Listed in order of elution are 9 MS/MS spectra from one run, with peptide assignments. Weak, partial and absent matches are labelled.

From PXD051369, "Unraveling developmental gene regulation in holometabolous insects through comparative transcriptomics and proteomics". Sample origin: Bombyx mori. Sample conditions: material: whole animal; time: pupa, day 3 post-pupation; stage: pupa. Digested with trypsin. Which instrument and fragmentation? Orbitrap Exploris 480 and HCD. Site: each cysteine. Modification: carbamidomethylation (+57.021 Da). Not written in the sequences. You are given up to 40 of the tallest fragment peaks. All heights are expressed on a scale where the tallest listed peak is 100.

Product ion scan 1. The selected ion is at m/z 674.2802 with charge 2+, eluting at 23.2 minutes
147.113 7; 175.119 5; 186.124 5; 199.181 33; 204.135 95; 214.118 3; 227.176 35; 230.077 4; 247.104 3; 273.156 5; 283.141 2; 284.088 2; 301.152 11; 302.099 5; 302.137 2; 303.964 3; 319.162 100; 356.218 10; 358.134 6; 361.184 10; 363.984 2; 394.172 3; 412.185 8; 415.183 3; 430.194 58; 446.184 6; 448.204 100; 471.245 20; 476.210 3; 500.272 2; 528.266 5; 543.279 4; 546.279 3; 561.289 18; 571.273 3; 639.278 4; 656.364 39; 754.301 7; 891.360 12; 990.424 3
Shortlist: {"DNQVHDYN[Deamidated]GER": "fairly confident"}
Share of listed intensity explained: 9%
Peaks accounted for:
  175.119 y1
  230.077 b2
  358.134 b3
  361.184 y3
  446.184 y7++
  476.210 y4
  639.278 y5
  754.301 y6
  891.360 y7
  990.424 y8

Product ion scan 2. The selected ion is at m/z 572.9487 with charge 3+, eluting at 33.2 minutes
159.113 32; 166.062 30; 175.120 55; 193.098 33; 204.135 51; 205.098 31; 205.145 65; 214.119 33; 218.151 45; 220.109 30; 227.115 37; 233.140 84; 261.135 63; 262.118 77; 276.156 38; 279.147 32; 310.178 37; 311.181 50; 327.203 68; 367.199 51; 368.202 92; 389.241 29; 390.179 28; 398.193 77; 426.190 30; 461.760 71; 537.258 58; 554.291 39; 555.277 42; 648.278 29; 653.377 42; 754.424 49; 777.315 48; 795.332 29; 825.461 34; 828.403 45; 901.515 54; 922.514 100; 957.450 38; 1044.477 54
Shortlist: {"[Acetyl]-VHEGSNEPATHNALAK": "doubtful"}
Peaks accounted for:
  218.151 y2
  261.135 b2-H2O
  279.147 b2
  390.179 b3-H2O
  461.760 y9++
  648.278 b6-H2O
  653.377 y6
  754.424 y7
  777.315 b7-H2O
  795.332 b7
  825.461 y8
  922.514 y9

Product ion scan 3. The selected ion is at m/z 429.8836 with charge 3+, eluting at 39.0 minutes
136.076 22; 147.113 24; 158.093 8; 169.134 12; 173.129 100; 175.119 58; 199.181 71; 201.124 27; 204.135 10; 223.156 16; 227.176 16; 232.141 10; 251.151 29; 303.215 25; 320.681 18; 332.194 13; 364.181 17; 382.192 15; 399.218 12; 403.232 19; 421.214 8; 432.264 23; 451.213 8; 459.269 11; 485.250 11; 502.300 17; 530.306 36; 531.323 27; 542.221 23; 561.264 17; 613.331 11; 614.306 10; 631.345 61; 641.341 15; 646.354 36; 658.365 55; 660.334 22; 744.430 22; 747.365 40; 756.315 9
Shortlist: {"HLMCVDVEKR via the M+1 peak": "confident"}
Share of listed intensity explained: 27%
Protein's organism: Bombyx mori
Peaks accounted for:
  158.093 y1-NH3
  175.119 y1
  223.156 a2
  251.151 b2
  303.215 y2
  364.181 b3-H2O
  382.192 b3
  531.323 y4
  542.221 b4
  646.354 y5
  756.315 b6

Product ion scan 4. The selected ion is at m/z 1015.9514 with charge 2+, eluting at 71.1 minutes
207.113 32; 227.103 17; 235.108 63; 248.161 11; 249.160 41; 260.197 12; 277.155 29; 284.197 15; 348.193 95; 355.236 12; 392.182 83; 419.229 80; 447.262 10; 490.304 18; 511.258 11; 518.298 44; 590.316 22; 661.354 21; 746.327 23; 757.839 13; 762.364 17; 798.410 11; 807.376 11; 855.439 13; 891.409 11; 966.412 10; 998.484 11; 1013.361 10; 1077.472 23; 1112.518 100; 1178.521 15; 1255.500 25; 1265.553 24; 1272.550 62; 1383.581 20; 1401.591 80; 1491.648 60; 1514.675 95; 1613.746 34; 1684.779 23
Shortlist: {"IYDFPESTGEEGDGADVTK via the M+1 peak": "confident"}
Share of listed intensity explained: 27%
Peaks accounted for:
  248.161 y2
  249.160 a2
  277.155 b2
  392.182 b3
  590.316 y6
  746.327 y15++
  762.364 y8
  891.409 y9
  1077.472 y11
  1178.521 y12
  1265.553 y13
  1491.648 y15

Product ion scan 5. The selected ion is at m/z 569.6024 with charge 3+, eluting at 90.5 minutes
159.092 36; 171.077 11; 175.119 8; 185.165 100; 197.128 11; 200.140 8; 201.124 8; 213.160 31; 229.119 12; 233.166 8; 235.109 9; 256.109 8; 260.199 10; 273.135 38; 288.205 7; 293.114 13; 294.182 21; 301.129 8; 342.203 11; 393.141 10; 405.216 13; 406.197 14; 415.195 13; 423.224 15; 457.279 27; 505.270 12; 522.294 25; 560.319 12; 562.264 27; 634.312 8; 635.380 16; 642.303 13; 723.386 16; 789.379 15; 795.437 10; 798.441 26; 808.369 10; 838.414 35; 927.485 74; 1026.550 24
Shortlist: {"TGAHFQFENLFN[Ammonia-loss]GNK": "doubtful", "TGAHFQFENLFNGN[Ammonia-loss]K": "doubtful"}
Peaks accounted for under the best match:
  415.195 y4
  562.264 y5
  642.303 b6
  789.379 b7

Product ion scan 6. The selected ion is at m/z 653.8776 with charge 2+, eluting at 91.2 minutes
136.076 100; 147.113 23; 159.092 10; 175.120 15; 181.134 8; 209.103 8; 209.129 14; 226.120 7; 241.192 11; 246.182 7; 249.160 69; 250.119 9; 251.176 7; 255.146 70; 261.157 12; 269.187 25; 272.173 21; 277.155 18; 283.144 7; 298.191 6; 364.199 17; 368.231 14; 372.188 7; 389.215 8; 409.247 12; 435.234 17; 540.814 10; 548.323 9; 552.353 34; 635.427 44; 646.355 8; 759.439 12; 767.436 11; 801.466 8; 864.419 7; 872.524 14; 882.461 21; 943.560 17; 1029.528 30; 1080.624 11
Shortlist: {"[Acetyl]-IAHAILSAVQNK": "fairly confident"}
Share of listed intensity explained: 25%
Peaks accounted for:
  147.113 y1
  209.129 b2-H2O
  261.157 y2
  364.199 b3
  372.188 y3-NH3
  389.215 y3
  435.234 b4
  540.814 y10++
  548.323 b5
  646.355 y6
  759.439 y7
  801.466 b8-H2O
  872.524 y8
  943.560 y9
  1080.624 y10

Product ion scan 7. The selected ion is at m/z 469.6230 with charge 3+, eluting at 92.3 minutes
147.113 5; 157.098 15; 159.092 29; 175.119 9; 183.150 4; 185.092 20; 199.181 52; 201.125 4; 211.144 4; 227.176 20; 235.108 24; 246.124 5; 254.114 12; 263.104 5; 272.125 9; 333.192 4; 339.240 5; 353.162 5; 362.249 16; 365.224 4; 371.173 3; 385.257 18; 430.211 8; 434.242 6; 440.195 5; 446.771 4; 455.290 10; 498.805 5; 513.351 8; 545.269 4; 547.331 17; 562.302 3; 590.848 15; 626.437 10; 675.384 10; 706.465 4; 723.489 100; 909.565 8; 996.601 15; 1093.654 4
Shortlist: no confident match

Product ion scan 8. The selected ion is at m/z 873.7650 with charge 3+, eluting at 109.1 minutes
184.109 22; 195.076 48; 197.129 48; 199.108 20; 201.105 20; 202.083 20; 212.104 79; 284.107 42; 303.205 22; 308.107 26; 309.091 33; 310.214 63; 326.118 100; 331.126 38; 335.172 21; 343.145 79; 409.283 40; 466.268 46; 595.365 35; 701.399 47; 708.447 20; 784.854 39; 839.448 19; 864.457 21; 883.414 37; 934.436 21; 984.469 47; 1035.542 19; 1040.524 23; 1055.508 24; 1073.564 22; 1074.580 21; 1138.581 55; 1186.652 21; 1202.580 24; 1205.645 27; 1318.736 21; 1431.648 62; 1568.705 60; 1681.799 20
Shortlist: {"NPMPVLVWIHGGDFATGSASDYGVK via the M+1 peak": "confident"}
Share of listed intensity explained: 70%
Protein's organism: Bombyx mori
Peaks accounted for:
  184.109 a2
  195.076 b2-NH3
  197.129 internal-PV
  212.104 b2
  303.205 y3
  310.214 internal-PVL
  326.118 b3-NH3
  343.145 b3
  409.283 internal-PVLV
  466.268 y4
  595.365 internal-PVLVW
  708.447 internal-PVLVWI
  784.854 y16++
  883.414 y9
  934.436 y18++
  984.469 y10
  1040.524 y20++
  1055.508 y11
  1138.581 y22++
  1202.580 y12
  1431.648 y15
  1568.705 y16
  1681.799 y17

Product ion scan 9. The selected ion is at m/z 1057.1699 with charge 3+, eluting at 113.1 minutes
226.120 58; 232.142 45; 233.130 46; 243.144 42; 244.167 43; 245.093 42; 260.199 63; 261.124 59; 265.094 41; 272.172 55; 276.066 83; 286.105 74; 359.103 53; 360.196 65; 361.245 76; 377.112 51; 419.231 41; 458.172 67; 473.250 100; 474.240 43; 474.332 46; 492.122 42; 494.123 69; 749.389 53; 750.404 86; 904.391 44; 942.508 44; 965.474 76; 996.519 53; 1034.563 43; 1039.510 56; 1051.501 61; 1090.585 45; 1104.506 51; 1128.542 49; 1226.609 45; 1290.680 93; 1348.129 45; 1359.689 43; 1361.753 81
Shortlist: {"DCTVN[Deamidated]KFEANFDDLHASIELVCDITIK via the M+1 peak": "tentative", "DCTVNKFEAN[Deamidated]FDDLHASIELVCDITIK via the M+1 peak": "tentative"}
Protein's organism: Bombyx mori
Peaks accounted for under the best match:
  260.199 y2
  276.066 b2
  359.103 b3-H2O
  361.245 y3
  377.112 b3
  458.172 b4-H2O
  474.332 y4
  749.389 y6
  904.391 b15++
  1090.585 y9
  1361.753 y12